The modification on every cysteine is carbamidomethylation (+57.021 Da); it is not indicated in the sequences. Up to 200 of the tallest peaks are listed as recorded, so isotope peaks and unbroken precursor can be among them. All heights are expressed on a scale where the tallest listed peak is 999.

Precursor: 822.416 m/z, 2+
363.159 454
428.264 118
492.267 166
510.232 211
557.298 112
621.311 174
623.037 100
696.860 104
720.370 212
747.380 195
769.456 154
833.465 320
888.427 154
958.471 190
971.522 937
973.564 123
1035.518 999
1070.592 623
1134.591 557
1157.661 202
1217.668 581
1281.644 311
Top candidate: SFQFVSDLVEGLM[+15.9949]R
Reliability: firm
Modifications: oxidation on M13
Theoretical neutral mass: 1642.8025 Da
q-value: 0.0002
Residues the ladder does not order: S1-Q3, S6-D7, G11-R14
Fragment annotation: {"1035.52": "y9", "971.52": "y9-CH4SO", "1070.59": "y10-CH4SO", "1134.59": "y10", "833.47": "y7", "1281.64": "y11", "720.37": "y6", "510.23": "b4", "621.31": "y5", "492.27": "y4", "769.46": "y7-CH4SO", "428.26": "y4-CH4SO", "696.86": "y12-NH3^2"}

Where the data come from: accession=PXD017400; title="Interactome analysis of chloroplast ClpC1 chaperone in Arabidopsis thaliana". The sample derives from Arabidopsis thaliana. The sample: material: rosette leaf, StrepTactin affinity eluate. The digest was prepared with trypsin. Spectra from Q Exactive.